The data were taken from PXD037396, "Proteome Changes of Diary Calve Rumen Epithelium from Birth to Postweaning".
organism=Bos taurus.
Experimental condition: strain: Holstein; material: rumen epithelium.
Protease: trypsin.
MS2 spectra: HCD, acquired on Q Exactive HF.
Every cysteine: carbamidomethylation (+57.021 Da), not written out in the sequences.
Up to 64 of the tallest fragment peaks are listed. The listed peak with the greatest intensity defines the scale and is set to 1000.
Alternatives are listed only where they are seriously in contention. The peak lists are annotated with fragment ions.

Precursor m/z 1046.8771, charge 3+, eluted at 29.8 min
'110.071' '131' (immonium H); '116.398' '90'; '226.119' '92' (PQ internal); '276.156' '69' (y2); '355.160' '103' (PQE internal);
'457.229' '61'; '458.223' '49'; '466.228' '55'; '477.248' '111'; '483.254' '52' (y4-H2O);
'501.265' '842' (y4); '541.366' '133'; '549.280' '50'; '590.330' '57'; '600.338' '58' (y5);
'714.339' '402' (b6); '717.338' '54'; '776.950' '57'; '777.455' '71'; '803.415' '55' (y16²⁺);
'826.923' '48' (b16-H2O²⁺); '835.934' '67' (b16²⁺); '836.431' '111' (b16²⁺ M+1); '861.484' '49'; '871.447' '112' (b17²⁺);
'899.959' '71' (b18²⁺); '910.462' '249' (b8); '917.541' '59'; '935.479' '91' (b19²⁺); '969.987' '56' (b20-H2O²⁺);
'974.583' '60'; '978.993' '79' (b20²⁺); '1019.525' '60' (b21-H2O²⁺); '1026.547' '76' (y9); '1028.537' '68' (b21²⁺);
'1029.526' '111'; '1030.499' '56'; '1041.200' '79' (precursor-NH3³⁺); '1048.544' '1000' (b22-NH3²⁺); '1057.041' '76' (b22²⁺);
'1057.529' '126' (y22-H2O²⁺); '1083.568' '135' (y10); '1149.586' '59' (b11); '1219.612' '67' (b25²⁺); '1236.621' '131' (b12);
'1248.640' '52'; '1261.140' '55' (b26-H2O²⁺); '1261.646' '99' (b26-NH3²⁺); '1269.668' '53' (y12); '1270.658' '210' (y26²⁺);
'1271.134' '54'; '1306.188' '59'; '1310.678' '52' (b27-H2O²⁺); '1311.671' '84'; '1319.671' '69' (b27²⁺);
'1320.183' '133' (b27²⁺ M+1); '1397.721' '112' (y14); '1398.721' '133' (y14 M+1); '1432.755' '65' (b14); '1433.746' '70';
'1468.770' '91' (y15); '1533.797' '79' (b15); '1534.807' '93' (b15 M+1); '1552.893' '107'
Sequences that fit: {"VVDREDPVPAASPVTHAGASVGPVETVPQEK": 0.99}
Mods: none | Chemical formula: C136H220N38O47 | Calculated mass: 3137.5993 Da | Cleavages seen: 18 of 30 | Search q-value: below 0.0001 | Protein: Protein 4.1 (EPB41L2, A0A3Q1LWK1) | Protein's organism: Bos taurus | Measured neutral mass: 3137.609 Da | Stretches of unproven order: V1-E5, P7-V8, P9-A11, P13-V14, P23-E25, P28-Q29, E30-K31